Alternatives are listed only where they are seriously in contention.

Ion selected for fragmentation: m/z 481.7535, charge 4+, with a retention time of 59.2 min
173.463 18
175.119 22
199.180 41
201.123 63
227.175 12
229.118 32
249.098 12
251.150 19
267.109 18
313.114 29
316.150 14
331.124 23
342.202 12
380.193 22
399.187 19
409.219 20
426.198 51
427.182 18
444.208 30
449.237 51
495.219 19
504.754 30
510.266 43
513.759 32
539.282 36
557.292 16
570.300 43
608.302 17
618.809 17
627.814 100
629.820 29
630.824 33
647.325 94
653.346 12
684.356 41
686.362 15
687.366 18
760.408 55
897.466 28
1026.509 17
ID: QSDLLLDIEHLHTAYR (99%)
Mods: none | Chemical formula: C85H134N24O27 | Error: -0.1 ppm | Bonds covered: 12 of 15 | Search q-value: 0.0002
Annotation:
- 175.119: y1
- 199.180: internal-LL-CO
- 201.123: internal-DL-CO
- 227.175: internal-LL
- 229.118: internal-DL
- 249.098: internal-EH-H2O
- 251.150: internal-HL
- 267.109: internal-EH
- 313.114: b3-H2O
- 316.150: internal-SDL
- 331.124: b3
- 342.202: internal-DLL
- 380.193: internal-IEH
- 409.219: y3
- 426.198: b4-H2O
- 427.182: b4-NH3
- 444.208: b4
- 449.237: y7++
- 495.219: internal-DIEH
- 504.754: y8-H2O++
- 510.266: y4
- 513.759: y8++
- 539.282: b5-H2O
- 557.292: b5
- 570.300: y9++
- 618.809: y10-H2O++
- 627.814: y10++
- 630.824: b11-NH3++
- 647.325: y5
- 653.346: b6-NH3
- 684.356: y11++
- 760.408: y6
- 897.466: y7
- 1026.509: y8

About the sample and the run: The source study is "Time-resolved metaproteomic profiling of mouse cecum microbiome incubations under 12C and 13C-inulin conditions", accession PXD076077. Enzyme: trypsin. Peptides were fragmented with HCD and the spectra were recorded on Orbitrap Fusion.